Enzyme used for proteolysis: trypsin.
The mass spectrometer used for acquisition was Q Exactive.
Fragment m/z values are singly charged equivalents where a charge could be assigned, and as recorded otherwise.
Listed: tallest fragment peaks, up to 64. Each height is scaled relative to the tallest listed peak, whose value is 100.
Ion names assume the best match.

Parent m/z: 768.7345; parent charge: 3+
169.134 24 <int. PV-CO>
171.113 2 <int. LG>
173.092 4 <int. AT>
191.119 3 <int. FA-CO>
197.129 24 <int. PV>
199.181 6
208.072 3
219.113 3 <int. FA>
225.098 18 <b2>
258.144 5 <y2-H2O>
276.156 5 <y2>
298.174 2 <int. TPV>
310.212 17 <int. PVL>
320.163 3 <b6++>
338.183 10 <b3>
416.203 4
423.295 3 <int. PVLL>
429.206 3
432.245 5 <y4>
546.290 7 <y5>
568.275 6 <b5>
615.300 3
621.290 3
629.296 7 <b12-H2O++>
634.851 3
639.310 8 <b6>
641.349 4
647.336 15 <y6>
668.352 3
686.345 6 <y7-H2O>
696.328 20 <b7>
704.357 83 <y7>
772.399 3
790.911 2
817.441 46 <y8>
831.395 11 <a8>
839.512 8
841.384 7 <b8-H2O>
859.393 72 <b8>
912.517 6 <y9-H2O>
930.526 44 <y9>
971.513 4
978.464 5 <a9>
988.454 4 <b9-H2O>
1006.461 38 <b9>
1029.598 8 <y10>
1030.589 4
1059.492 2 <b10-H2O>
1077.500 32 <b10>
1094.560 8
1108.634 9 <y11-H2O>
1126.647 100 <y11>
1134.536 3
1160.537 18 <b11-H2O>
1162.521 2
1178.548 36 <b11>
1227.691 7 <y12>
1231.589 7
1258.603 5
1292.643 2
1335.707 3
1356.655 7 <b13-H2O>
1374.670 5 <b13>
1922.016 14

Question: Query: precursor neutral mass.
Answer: Applying (m/z − 1.00728) × 3 yields 2303.182 Da.

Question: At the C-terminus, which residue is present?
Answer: The residue is lysine (K).

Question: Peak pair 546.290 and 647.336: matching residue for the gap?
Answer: Gap 101.046: threonine (T), residue mass 101.048.

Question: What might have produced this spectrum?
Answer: SHLTEAGYFATPVLLGTNGVEK
Certainty: firm, 99%
Runners-up: -

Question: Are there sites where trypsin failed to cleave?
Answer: Missed cleavages: none.

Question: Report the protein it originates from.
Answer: Malate dehydrogenase (NEMVEDRAFT_v1g215948, A7SQS1), residues 198 to 219.